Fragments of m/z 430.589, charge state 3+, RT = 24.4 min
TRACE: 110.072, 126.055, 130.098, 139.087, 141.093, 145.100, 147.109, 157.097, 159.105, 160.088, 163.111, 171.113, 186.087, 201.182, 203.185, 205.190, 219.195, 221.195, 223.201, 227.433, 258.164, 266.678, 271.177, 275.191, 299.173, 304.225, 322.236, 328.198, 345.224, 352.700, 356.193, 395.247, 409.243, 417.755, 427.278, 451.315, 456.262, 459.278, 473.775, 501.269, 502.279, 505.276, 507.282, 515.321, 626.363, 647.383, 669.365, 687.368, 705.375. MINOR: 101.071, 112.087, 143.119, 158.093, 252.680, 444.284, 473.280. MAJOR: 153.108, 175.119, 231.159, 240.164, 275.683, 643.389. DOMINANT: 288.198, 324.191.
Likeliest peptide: [+304.2054]-RAN[+0.9840]GIQGLR
Reliability: 99%
Lower-ranked matches: none in contention
Modified residues: an iTRAQ 8-plex tag on the N-terminus and deamidation on N3
Explained intensity: 60%
Residues whose order the peaks leave open: none
Fragment annotation: 324.191 is b3^2; 288.198 is y2; 643.389 is y6; 231.159 is b1^2; 175.119 is y1; 158.093 is y1-NH3; 101.071 is Q immonium; 473.280 is y4; 112.087 is R-NH3 immonium; 143.119 is internal GI-CO; 352.700 is b4^2; 456.262 is y4-NH3; 328.198 is y3-NH3; 356.193 is internal GIQG; 345.224 is y3; 186.087 is internal QG; 626.363 is y6-NH3; 271.177 is y2-NH3; 409.243 is b5^2; 266.678 is b2^2; 515.321 is b2-NH3; 687.368 is b4-NH3; 258.164 is b2-NH3^2; 171.113 is internal GI; 647.383 is b3

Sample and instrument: In terms of species, the sample is from Capra hircus. Recorded for this sample: strain: Anhui white goat; material: ovary; itraq mix: prepubertal and pubertal ovaries. Peptides were generated by digestion with trypsin. The instrument was Q Exactive HF.